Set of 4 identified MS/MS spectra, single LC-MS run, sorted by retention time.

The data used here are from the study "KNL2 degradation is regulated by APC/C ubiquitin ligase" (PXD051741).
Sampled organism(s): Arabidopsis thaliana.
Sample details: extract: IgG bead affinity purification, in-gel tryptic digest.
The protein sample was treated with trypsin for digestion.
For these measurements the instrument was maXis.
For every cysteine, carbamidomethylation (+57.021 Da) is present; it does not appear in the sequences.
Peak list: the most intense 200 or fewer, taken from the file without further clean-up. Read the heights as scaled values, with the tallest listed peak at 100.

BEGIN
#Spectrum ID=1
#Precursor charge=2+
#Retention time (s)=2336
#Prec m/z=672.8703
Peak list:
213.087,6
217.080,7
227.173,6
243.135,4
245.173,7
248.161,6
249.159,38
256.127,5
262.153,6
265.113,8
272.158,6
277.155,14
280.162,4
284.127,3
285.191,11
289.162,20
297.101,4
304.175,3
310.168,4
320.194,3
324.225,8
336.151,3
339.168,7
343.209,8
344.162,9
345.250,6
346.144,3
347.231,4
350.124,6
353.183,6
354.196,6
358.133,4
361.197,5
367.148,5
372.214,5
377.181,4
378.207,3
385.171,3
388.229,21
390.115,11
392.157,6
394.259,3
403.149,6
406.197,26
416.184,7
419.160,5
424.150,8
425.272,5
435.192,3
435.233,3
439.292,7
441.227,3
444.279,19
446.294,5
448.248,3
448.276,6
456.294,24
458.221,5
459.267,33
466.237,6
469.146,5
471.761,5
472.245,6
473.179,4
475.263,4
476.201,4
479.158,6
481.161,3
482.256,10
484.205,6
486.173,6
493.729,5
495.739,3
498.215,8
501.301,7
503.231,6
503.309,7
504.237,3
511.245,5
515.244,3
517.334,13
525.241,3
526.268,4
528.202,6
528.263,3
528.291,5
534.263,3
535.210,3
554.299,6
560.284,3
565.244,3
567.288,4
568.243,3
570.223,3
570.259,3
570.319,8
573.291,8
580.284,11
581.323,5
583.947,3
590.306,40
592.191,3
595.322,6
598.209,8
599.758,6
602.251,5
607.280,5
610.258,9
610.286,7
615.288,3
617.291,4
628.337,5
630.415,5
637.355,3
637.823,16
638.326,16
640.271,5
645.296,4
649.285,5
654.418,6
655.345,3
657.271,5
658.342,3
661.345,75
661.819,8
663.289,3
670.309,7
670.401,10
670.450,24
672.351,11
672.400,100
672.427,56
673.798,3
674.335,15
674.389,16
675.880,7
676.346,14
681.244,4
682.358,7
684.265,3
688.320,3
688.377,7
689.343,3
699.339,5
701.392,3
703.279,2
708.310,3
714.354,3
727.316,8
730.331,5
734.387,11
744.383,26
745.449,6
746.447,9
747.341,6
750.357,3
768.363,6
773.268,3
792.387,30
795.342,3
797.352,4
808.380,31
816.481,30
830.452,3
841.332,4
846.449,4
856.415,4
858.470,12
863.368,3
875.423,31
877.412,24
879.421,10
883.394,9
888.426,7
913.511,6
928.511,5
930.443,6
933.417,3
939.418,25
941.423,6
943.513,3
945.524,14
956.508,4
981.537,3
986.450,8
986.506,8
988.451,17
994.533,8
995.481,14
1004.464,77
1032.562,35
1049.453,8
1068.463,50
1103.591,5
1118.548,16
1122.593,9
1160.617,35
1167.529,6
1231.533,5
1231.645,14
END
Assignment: LAGASEADIATVVK - highly likely
Modifications: none | Formula: C58H101N15O21
Annotated peaks: y3 at 345.250, y4 at 446.294, b6-H2O at 511.245, y5 at 517.334, y6 at 630.415, y7 at 745.449, y8 at 816.481, y9 at 945.524, y10 at 1032.562, y11 at 1103.591, y12 at 1160.617, y13 at 1231.645
Probably mixed in: LHVHTVQQLQQELANVR [z=3] - y3 at 388.229, y4 at 459.267, y6 at 701.392, b8 at 943.513

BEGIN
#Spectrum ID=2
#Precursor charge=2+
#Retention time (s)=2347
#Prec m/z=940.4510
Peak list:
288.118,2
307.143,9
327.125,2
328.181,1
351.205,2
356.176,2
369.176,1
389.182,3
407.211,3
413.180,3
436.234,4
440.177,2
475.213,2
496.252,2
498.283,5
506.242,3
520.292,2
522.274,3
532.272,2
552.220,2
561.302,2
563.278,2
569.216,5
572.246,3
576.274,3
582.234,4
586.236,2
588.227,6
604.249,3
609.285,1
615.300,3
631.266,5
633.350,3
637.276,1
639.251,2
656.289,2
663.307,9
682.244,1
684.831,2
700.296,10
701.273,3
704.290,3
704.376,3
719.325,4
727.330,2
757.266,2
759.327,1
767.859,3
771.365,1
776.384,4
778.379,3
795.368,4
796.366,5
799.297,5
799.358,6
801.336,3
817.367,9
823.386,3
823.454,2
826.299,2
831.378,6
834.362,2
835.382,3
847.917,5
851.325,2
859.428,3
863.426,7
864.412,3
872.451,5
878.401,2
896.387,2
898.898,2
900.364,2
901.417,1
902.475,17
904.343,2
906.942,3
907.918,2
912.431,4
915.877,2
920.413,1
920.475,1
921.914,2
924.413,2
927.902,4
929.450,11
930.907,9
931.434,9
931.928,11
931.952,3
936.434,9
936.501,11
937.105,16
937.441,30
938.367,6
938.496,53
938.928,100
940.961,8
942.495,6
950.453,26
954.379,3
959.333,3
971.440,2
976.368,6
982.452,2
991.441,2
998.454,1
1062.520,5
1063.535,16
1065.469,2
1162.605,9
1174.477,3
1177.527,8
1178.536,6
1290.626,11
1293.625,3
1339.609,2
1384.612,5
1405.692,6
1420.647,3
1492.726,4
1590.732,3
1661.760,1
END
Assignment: SVNSSNEVLSSLSANSER - almost certain
Modifications: none | Formula: C74H126N24O33
Annotated peaks: b5 at 475.213, y10++ at 532.272, y5 at 576.274, y6 at 663.307, b7-H2O at 700.296, b7-NH3 at 701.273, y7 at 776.384, b8-H2O at 799.358, b8 at 817.367, y8 at 863.426, b9-H2O at 912.431, y9 at 950.453, y10 at 1063.535, y11 at 1162.605, y13 at 1405.692, y14 at 1492.726

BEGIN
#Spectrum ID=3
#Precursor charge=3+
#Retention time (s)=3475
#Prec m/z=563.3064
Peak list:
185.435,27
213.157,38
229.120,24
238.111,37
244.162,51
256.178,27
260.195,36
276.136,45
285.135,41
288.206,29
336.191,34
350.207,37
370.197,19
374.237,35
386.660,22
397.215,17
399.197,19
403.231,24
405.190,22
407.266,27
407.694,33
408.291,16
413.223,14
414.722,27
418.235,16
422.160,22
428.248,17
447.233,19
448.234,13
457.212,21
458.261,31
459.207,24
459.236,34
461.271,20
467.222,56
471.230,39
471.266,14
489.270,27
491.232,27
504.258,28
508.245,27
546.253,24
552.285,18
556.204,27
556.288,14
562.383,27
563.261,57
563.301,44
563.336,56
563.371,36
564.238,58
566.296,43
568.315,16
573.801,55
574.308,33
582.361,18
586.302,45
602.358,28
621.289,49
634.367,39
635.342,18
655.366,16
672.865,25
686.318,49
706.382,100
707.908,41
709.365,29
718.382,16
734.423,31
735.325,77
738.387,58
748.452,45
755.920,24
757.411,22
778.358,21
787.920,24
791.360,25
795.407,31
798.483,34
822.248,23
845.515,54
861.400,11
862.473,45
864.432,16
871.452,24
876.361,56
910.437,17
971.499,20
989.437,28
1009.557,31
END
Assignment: LVDTIHFM(+15.99)DILNLK - highly likely
Modifications: oxidation on M8 | Formula: C77H126N18O22S
Annotated peaks: b2 at 213.157, y4++ at 244.162, y2 at 260.195, y3 at 374.237, y9++ at 573.801, y9++ M+1 at 574.308, y12-CH4SO++ at 706.382, y12++ at 738.387, y13-CH4SO++ at 755.920, y13++ at 787.920, y7 at 862.473, y8 at 1009.557

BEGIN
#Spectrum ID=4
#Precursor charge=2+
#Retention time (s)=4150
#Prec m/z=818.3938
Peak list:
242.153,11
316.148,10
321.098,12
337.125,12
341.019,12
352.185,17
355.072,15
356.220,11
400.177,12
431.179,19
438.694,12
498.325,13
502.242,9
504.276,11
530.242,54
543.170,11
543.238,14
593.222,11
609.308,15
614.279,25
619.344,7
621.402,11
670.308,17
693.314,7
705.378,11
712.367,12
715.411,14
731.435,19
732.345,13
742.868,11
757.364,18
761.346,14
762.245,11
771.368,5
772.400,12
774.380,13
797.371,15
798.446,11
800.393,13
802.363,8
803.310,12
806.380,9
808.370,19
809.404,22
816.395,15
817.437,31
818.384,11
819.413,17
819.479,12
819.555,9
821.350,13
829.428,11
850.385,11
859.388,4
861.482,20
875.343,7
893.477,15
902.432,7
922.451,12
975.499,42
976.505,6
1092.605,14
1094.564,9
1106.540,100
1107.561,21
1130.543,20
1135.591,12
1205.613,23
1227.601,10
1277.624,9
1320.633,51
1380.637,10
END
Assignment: DSIDVMDEIQEITK - highly likely
Modifications: none | Formula: C68H114N16O28S
Annotated peaks: b3 at 316.148, b4 at 431.179, b5 at 530.242, y6 at 731.435, y8 at 975.499, y8 M+1 at 976.505, y9 at 1106.540, y10 at 1205.613, y11 at 1320.633